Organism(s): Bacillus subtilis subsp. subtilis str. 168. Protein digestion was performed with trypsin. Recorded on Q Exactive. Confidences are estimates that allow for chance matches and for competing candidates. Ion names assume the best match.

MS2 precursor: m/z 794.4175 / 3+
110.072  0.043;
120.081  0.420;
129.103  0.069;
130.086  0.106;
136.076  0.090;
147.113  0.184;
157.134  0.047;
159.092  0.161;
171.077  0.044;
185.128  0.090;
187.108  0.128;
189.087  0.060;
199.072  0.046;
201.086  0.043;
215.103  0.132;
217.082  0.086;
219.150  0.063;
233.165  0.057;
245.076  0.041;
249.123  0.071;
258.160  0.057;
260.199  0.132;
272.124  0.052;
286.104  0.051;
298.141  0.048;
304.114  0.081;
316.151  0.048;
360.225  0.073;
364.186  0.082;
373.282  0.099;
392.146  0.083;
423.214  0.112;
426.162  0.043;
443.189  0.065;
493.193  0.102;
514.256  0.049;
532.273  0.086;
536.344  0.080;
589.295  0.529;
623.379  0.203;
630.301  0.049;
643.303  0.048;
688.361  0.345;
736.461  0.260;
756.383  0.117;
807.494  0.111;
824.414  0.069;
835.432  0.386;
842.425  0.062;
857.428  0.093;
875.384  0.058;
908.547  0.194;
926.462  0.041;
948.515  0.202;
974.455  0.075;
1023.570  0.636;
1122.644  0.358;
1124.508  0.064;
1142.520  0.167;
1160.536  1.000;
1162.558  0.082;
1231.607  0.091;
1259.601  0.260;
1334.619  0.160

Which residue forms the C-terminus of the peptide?
Lysine (K)

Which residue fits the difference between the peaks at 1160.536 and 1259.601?
That is a gap of 99.065, so it matches valine (V) (residue mass 99.068).

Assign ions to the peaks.
147.113 y1 +K; 260.199 y2 +L; 373.282 y3 +L; 536.344 y4 +Y; 623.379 y5 +S; 736.461 y6 +L; 807.494 y7 +A; 908.547 y8 +T; 1023.570 y9 +D; 1122.644 y10 +V; 423.214 b3 +WVH; 643.303 b5 +YG; 756.383 b6 +L; 857.428 b7 +T; 1160.536 b10 +STD; 1259.601 b11 +V; 630.301 b11(2+); 129.103 y1-18; 130.086 y1-17; 360.225 y6-17(2+); 926.462 b8-18; 514.256 b9-18(2+); 1142.520 b10-18; 258.160 a2; 1231.607 a11; 157.134 int AL-28; 171.077 int TS-18; 185.128 int AL; 187.108 int DV-28; 189.087 int TS; 199.072 int TD-18; 215.103 int DV; 217.082 int TD; 286.104 int STD-18; 298.141 int TDV-18; 304.114 int STD; 316.151 int TDV; 364.186 int LSY; 110.072 Imm-H; 136.076 Imm-Y; 159.092 Imm-W

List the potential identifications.
* WVHYGLTSTDVVDTALSYLLK (99%)

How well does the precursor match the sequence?
The expected m/z is 794.4178, making the error -0.3 ppm.

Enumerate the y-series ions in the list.
y1, y2, y3, y4, y5, y6, y7, y8, y9 and y10.

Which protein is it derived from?
Adenylosuccinate lyase (purB, P12047), residues 87 to 107.

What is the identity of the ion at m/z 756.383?
m/z 756.383 is labelled b6, which refers to the first 6 residues (WVHYGL), charge 1+.